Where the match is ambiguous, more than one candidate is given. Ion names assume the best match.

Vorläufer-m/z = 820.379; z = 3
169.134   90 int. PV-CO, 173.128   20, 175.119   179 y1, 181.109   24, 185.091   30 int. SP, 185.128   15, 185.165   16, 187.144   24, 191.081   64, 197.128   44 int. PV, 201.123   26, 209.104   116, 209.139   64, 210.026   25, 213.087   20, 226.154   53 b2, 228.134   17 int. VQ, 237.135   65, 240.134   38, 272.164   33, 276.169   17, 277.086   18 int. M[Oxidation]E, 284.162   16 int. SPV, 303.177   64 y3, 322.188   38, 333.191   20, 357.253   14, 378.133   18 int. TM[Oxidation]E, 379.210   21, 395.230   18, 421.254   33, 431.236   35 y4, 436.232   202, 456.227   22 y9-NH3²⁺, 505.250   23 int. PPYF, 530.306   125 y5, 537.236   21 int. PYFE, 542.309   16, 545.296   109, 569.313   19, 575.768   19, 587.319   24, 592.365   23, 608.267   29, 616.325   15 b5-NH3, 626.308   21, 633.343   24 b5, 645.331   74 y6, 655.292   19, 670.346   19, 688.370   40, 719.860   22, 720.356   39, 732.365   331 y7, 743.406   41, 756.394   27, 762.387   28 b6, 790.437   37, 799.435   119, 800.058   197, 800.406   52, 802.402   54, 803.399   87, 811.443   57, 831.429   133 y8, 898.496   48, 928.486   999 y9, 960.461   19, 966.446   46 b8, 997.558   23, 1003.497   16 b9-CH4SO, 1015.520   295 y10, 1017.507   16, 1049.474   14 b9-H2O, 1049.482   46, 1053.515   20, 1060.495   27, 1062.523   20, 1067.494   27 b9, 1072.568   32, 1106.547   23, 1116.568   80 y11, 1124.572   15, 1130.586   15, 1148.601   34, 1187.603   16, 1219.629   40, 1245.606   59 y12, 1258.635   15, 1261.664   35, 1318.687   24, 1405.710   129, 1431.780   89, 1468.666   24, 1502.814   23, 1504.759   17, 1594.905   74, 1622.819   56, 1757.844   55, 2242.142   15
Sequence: KPPYFEGM[Oxidation]TM[Oxidation]ETSPVSDVQGAR
Confidence: 0.99
Modified residues: oxidation on M8 and oxidation on M10; Chemical formula: C105H163N27O37S2; Monoisotopic mass: 2458.1145 Da; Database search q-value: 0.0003; Protein: Aconitate hydratase (acnA, A0ABY3YWV9); Position in protein: 655-676; Species: Streptomyces rimosus; Order not shown by the fragments: K1-P2, P3-F5, G7-M8, G20-A21

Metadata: Species sampled: Streptomyces rimosus subsp. rimosus. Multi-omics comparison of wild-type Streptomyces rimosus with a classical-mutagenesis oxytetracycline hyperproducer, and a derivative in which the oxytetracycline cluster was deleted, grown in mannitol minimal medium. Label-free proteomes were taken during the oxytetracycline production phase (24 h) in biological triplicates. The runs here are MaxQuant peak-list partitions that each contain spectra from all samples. Conditions of this sample: material: cells. Protein digestion was performed with trypsin. Spectra were acquired on Q Exactive HF. Fragment m/z values are singly charged equivalents where a charge could be assigned, and as recorded otherwise.